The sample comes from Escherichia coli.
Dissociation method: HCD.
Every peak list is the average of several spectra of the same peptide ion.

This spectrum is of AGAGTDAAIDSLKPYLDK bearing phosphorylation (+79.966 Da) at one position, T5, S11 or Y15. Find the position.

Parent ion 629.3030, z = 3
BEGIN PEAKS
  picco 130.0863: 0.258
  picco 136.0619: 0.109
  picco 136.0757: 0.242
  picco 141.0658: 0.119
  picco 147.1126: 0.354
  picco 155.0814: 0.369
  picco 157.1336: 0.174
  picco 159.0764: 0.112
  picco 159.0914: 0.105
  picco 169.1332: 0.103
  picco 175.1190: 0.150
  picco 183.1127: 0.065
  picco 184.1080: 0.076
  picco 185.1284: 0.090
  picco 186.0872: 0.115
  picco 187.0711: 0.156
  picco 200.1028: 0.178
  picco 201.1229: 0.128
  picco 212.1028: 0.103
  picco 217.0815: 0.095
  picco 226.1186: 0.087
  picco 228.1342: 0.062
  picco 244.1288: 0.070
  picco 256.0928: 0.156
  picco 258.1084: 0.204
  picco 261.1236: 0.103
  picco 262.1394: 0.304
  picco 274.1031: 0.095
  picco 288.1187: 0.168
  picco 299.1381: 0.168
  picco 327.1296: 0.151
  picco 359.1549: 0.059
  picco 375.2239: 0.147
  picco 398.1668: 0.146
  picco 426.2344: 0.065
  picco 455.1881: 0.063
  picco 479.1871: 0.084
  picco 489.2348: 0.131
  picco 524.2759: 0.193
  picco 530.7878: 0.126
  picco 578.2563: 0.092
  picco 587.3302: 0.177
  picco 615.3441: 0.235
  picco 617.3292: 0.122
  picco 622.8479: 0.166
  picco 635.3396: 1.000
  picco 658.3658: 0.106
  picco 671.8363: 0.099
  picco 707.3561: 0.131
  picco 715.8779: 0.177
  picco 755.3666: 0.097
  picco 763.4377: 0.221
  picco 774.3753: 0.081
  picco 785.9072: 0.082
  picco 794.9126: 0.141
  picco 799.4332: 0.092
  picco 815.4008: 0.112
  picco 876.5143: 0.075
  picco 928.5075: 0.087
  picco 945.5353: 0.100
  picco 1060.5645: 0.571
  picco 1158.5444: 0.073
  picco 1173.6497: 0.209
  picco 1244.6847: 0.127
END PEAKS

Agreement with y(5) at 635.3396, y(6) at 763.4377 and y(7) at 876.5143 is found for S11 but not for Y15. Placement on S11 fits y(11)++ at 671.8363 and y(9) at 1158.5444; placement on T5 does not. The modification is assigned to S11: AGAGTDAAIDS[+79.9663]LKPYLDK.

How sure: near certain
Fragment assignments: 147.1126 [y(1)] | 262.1394 [y(2)] | 375.2239 [y(3)] | 635.3396 [y(5)] | 763.4377 [y(6)] | 876.5143 [y(7)] | 1158.5444 [y(9)] | 671.8363 [y(11)++] | 707.3561 [y(12)++] | 200.1028 [b(3)] | 130.0863 [y(1)-NH3] | 244.1288 [y(2)-H2O] | 617.3292 [y(5)-H2O] | 945.5353 [y(8)-H3PO4] | 1060.5645 [y(9)-H3PO4] | 530.7878 [y(9)-H3PO4++] | 1173.6497 [y(10)-H3PO4] | 587.3302 [y(10)-H3PO4++] | 1244.6847 [y(11)-H3PO4] | 622.8479 [y(11)-H3PO4++] | 658.3658 [y(12)-H3PO4++] | 715.8779 [y(13)-H3PO4++] | 794.9126 [y(15)-H3PO4++] | 455.1881 [b(6)-H2O] | 141.0658 [int(GT-H2O)] | 157.1336 [int(AI-CO)] | 159.0764 [int(GT)] | 185.1284 [int(AI)] | 186.0872 [int(GAG)] | 187.0711 [int(DA)] | 217.0815 [int(TD)] | 256.0928 [int(GTD-H2O)] | 258.1084 [int(DAA)] | 261.1236 [int(PY)] | 274.1031 [int(GTD)] | 288.1187 [int(TDA)] | 359.1549 [int(TDAA)] | 489.2348 [int(PYLD)] | 136.0757 [Imm-Y]